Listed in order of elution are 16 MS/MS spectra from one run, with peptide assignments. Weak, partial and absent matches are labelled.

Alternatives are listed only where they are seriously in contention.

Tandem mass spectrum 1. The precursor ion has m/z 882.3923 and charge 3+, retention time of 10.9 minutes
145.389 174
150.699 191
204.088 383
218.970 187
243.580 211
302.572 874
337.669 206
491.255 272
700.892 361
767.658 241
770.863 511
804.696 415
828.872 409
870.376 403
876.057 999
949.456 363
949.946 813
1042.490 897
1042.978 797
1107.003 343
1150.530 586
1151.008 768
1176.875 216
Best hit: ESQSEGEGGKDGTASGGEGGGGGNGPPRR as its M+1 isotope (60%)
Measured neutral mass: 2644.155 Da (M+1 peak)
Annotated peaks:
- parent-H2O 3+, 876.057
- y24 2+, 1042.490
- y26 2+, 1150.530
- y18 2+, 770.863
- y22 2+, 949.456
- y25 2+, 1107.003
- y11 2+, 491.255

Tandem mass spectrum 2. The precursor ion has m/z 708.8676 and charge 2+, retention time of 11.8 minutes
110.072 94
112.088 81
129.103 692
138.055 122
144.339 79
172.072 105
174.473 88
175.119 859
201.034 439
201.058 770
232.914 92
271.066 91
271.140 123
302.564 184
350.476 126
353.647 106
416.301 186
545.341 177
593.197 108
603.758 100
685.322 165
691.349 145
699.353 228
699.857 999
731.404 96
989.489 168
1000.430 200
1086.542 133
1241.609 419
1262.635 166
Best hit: NGVREEGEELKR as its M+1 isotope (99%)
Monoisotopic mass: 1414.7165 Da | Share of listed intensity explained: 52% | Measured neutral mass: 1415.721 Da (M+1 peak)
Annotated peaks:
- parent-NH3 2+, 699.857
- y1, 175.119
- b11, 1241.609
- parent-H2O 2+, 699.353
- b9, 1000.430
- y3, 416.301
- y4, 545.341
- y8, 989.489
- b6, 685.322
- b3, 271.140
- b2, 172.072
- y6, 731.404
- imm. R-NH3, 112.088

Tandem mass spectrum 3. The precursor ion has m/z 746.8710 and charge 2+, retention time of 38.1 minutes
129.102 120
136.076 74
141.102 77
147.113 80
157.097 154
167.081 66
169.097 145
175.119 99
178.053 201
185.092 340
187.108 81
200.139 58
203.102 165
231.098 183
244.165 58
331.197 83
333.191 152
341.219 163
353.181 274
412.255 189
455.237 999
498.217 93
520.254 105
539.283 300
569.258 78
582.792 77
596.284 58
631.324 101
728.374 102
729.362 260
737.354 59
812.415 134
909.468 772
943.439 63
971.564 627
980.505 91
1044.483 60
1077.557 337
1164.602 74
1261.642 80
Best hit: TEPSPAPPTSDAPPK as its M+1 isotope (99%)
Monoisotopic mass: 1490.7253 Da | Share of listed intensity explained: 69% | Measured neutral mass: 1491.727 Da (M+1 peak)
Annotated peaks:
- y9 2+, 455.237
- y9, 909.468
- internal PS, 185.092
- y11, 1077.557
- y11 2+, 539.283
- internal PSPA, 353.181
- y4, 412.255
- b2, 231.098
- a2, 203.102
- y3, 341.219
- internal PS-CO, 157.097
- internal PA, 169.097
- y8, 812.415
- y1-H2O, 129.102
- y13 2+, 631.324
- internal PPTSD, 498.217
- y10, 980.505
- y13, 1261.642
- y1, 147.113
- internal PPTSDA, 569.258
- internal PA-CO, 141.102
- internal PS-H2O, 167.081
- y2, 244.165

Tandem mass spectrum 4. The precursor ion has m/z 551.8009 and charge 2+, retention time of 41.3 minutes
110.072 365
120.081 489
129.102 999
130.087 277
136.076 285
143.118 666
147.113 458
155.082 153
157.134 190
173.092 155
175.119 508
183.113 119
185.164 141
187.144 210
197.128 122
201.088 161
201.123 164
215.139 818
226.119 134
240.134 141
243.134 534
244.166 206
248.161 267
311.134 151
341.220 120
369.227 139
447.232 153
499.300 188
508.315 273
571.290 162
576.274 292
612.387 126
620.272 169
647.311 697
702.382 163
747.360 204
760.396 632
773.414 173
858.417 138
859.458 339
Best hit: ELVLAENSAR as its M+1 isotope (99%)
Monoisotopic mass: 1100.5826 Da | Share of listed intensity explained: 36% | Measured neutral mass: 1101.587 Da (M+1 peak)
Annotated peaks:
- a2, 215.139
- y6, 647.311
- y7, 760.396
- b2, 243.134
- y1, 175.119
- y8, 859.458
- y5, 576.274
- b5-H2O, 508.315
- y4, 447.232

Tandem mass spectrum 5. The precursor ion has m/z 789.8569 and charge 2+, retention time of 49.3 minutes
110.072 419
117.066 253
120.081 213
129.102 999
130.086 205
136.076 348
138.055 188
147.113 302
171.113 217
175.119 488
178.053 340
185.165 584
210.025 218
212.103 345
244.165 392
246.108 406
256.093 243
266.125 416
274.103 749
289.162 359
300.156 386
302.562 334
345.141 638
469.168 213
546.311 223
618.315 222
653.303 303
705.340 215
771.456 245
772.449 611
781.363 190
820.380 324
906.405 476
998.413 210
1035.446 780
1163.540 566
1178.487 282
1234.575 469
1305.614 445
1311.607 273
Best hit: (cam)-SEAAKEEEYFYR (40%) / SE(cam)AAKEEEYFYR (30%)
Measured neutral mass: 1577.699 Da
Annotated peaks (first sequence):
- y7, 1035.446
- b2, 274.103
- b3, 345.141
- y8, 1163.540
- y1, 175.119
- y6, 906.405
- y9, 1234.575
- y10, 1305.614
- a2, 246.108
- imm. Y, 136.076
- y10 2+, 653.303
- a1, 117.066
- b2-H2O, 256.093
- imm. F, 120.081

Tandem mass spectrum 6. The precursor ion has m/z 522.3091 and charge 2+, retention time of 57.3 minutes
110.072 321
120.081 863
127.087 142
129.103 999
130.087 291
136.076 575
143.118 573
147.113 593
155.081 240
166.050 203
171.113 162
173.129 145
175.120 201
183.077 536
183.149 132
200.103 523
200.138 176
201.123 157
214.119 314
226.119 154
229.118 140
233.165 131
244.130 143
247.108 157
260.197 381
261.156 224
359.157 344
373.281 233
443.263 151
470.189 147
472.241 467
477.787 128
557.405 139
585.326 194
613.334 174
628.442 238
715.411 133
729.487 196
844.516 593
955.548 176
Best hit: VNLAQLAANK as its M+2 isotope (75%)
Measured neutral mass: 1042.604 Da (M+2 peak)
Annotated peaks:
- y1-H2O, 129.103
- y1, 147.113
- b2, 214.119
- y1-NH3, 130.087
- y2, 261.156
- y2-NH3, 244.130
- y7, 715.411

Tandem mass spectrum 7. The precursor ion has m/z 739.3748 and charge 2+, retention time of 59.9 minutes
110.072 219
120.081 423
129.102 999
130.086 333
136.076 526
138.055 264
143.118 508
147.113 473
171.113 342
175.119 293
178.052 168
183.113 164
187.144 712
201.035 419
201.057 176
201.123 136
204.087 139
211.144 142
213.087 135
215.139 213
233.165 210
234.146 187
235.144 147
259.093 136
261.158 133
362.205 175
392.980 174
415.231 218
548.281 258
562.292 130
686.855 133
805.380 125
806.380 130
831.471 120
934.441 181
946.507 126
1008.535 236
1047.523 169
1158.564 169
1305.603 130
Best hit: AVEEIQ(deam)NEFGPNK as its M+2 isotope (55%) / AVEEIQN(deam)EFGPNK as its M+2 isotope (30%)
Measured neutral mass: 1476.735 Da (M+2 peak)
Annotated peaks (first sequence):
- y1-H2O, 129.102
- a2, 143.118
- y1, 147.113
- imm. F, 120.081
- b2, 171.113
- y1-NH3, 130.086
- y4, 415.231
- y8, 934.441
- y9, 1047.523
- y10-H2O, 1158.564
- y2, 261.158
- y7 isotope, 806.380
- y5, 562.292
- y11, 1305.603
- y7, 805.380

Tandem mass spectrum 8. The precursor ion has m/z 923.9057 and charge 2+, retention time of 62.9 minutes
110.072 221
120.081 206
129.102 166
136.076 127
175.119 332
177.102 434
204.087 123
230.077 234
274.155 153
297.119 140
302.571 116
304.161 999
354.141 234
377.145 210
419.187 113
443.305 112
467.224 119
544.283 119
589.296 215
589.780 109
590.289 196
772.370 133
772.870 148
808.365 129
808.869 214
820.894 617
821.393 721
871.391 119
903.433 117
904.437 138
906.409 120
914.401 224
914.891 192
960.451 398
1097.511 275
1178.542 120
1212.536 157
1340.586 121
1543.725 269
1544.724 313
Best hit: NDFQQDHGWQGLDER as its M+2 isotope (99%)
Monoisotopic mass: 1843.7874 Da | Share of listed intensity explained: 44% | Measured neutral mass: 1845.797 Da (M+2 peak)
Annotated peaks:
- y2, 304.161
- y8, 960.451
- y1, 175.119
- y9, 1097.511
- b2, 230.077
- imm. H, 110.072
- y5, 589.296
- y13 2+ isotope, 808.869
- b3, 377.145
- imm. F, 120.081
- y10, 1212.536
- y7 isotope, 904.437
- y13 2+, 808.365
- y11, 1340.586
- y7, 903.433
- y3, 419.187

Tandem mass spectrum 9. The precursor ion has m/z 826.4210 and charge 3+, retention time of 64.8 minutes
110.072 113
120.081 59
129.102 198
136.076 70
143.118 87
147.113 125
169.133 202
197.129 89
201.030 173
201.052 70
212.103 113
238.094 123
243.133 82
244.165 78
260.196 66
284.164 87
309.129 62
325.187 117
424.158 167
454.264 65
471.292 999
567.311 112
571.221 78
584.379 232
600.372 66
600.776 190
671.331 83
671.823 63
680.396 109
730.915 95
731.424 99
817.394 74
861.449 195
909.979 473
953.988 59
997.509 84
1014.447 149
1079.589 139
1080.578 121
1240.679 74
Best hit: ESAPVSSPPPESAPSPVKEEEVVK as its M+1 isotope (60%)
Measured neutral mass: 2476.241 Da (M+1 peak)
Annotated peaks:
- y17 2+, 909.979
- y1-H2O, 129.102
- y16 2+, 861.449
- y1, 147.113
- y11, 1240.679

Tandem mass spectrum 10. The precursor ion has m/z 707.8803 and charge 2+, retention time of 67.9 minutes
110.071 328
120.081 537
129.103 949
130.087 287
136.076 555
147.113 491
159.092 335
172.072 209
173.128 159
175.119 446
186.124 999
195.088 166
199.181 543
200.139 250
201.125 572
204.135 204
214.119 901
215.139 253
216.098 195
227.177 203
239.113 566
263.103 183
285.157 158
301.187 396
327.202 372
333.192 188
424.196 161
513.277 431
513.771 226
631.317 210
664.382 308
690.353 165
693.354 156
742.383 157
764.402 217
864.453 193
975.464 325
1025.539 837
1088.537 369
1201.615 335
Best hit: THNALIAGVENFK as its M+1 isotope (85%)
Monoisotopic mass: 1412.7412 Da | Share of listed intensity explained: 25% | Measured neutral mass: 1413.746 Da (M+1 peak)
Annotated peaks:
- y1-H2O, 129.103
- b2, 239.113
- imm. F, 120.081
- y1, 147.113
- imm. H, 110.071
- y1-NH3, 130.087
- y7, 764.402
- b4, 424.196
- y6, 693.354

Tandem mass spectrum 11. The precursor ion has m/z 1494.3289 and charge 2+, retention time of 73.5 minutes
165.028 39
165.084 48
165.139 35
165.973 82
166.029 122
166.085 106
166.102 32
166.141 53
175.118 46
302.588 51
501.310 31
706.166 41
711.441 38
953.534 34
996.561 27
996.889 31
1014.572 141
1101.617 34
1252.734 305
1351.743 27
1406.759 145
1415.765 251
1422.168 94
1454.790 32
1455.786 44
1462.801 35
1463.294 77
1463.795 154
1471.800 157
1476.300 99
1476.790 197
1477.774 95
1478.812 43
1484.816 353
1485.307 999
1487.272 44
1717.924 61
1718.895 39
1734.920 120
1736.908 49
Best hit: RVVISRPTGPSGQGNLDISVAGPNIPTKR as its M+1 isotope (60%)
Measured neutral mass: 2986.643 Da (M+1 peak)
Annotated peaks:
- parent-NH3 2+, 1485.307
- parent-H2O 2+, 1484.816
- y12, 1252.734
- y28 2+, 1415.765
- y14-NH3, 1463.795
- b28 2+, 1406.759
- b17, 1734.920
- b17-NH3, 1717.924
- y1, 175.118
- y14-H2O, 1462.801
- y9, 953.534
- y4, 501.310

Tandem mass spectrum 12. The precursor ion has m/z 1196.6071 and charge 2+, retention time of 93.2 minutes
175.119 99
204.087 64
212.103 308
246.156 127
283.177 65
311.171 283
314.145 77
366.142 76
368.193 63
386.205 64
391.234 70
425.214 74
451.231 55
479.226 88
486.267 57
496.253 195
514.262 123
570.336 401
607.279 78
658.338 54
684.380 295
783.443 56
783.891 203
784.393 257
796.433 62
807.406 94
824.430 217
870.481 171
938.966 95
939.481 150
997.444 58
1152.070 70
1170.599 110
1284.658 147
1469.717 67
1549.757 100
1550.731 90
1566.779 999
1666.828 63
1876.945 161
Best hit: SLQGGAPNVPGQNGGWSVNPNIAR as its M+2 isotope (99%)
Monoisotopic mass: 2389.1887 Da | Share of listed intensity explained: 83% | Measured neutral mass: 2391.200 Da (M+2 peak)
Annotated peaks:
- y15, 1566.779
- y5, 570.336
- internal PN, 212.103
- y6, 684.380
- b3-H2O, 311.171
- y15 2+ isotope, 784.393
- b9, 824.430
- y15 2+, 783.891
- b6-H2O, 496.253
- y8, 870.481
- y18, 1876.945
- y12, 1284.658
- y2, 246.156
- b6, 514.262
- y11, 1170.599
- y15-NH3, 1549.757
- y1, 175.119
- y18 2+, 938.966
- b9-NH3, 807.406
- internal QGGA, 314.145
- b5-H2O, 425.214
- y14, 1469.717
- b4, 386.205
- b4-H2O, 368.193
- a9, 796.433
- a6, 486.267
- y7, 783.443

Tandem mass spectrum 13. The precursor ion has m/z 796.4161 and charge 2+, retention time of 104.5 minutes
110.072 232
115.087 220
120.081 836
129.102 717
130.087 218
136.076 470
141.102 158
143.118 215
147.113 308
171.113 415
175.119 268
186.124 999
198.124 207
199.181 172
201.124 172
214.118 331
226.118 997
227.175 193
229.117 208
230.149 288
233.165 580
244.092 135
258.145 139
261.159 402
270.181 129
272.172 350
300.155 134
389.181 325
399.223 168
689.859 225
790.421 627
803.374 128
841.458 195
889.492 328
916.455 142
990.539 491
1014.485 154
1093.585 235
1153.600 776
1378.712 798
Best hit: ITQSAINWMALADR as its M+2 isotope (30%) / GRFSWESRPRTGR (10%)
Measured neutral mass: 1590.818 Da (M+2 peak)
Annotated peaks (first sequence):
- y1, 175.119

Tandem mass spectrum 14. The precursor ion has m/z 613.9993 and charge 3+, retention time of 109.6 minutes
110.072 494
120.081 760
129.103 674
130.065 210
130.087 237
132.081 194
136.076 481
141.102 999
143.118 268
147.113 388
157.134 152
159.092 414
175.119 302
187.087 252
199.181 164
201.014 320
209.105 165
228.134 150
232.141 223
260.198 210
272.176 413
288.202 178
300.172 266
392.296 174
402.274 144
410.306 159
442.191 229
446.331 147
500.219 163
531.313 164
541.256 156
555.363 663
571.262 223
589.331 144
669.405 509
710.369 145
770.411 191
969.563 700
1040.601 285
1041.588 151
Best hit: LWNTFHAPELVEAALK as its M+1 isotope (99%)
Monoisotopic mass: 1837.9727 Da | Share of listed intensity explained: 47% | Measured neutral mass: 1838.976 Da (M+1 peak)
Annotated peaks:
- imm. F, 120.081
- y9, 969.563
- y1-H2O, 129.103
- imm. H, 110.072
- imm. W, 159.092
- a2, 272.176
- y1, 147.113
- y10, 1040.601
- b2, 300.172
- y1-NH3, 130.087
- y2, 260.198
- y14 2+, 770.411
- internal HA, 209.105
- y5, 531.313
- b12-H2O 2+, 710.369
- y11 2+, 589.331
- y4, 402.274

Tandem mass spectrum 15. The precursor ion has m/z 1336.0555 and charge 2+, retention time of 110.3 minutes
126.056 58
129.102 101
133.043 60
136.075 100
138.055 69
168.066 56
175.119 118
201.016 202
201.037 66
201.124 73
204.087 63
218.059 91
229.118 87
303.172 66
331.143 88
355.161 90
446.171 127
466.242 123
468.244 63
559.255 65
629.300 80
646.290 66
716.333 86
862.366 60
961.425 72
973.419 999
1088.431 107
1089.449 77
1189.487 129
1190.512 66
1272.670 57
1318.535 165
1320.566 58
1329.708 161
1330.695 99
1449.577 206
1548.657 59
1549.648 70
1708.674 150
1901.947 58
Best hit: DIGC(cam)LSSEVC(cam)VMETDPC(cam)SYYQR as its M+2 isotope (99%)
Monoisotopic mass: 2668.0914 Da | Share of listed intensity explained: 71% | Measured neutral mass: 2670.096 Da (M+2 peak)
Annotated peaks:
- y7, 973.419
- y11, 1449.577
- y10, 1318.535
- y13, 1708.674
- y9, 1189.487
- b4, 446.171
- y3, 466.242
- y1, 175.119
- y8, 1088.431
- imm. Y, 136.075
- internal GC(cam), 218.059
- internal IGC(cam), 331.143
- b2, 229.118
- y5, 716.333
- y4, 629.300
- a2, 201.124
- b9, 961.425
- y12 isotope, 1549.648
- y2, 303.172
- b6, 646.290
- b5, 559.255
- imm. C(cam), 133.043
- b8, 862.366
- y12, 1548.657

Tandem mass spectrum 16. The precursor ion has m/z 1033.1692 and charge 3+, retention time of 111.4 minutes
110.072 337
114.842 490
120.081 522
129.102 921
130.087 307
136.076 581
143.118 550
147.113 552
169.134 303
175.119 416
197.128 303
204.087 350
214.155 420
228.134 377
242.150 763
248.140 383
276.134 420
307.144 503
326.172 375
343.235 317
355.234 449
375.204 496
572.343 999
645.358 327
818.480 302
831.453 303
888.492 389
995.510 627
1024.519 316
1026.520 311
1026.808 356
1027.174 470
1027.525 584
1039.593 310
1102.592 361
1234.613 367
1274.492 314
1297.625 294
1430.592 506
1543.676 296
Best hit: QFVQVTSHGIVDQLLGVEKEYEC(cam)EC(cam)K as its M+2 isotope (90%)
Monoisotopic mass: 3094.4740 Da | Share of listed intensity explained: 38% | Measured neutral mass: 3096.486 Da (M+2 peak)
Annotated peaks:
- y1-H2O, 129.102
- imm. Y, 136.076
- y1, 147.113
- imm. F, 120.081
- y11, 1430.592
- y2, 307.144
- b3, 375.204
- internal QLL, 355.234
- b2, 276.134
- a2, 248.140
- imm. H, 110.072
- y9, 1274.492
- y1-NH3, 130.087
- y12, 1543.676

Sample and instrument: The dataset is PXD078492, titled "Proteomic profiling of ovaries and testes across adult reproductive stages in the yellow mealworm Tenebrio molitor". Sample organism: Tenebrio molitor. Conditions of this sample: material: ovary; time: 1 days post-eclosion. enzyme=trypsin. Measured on Q Exactive HF (HCD).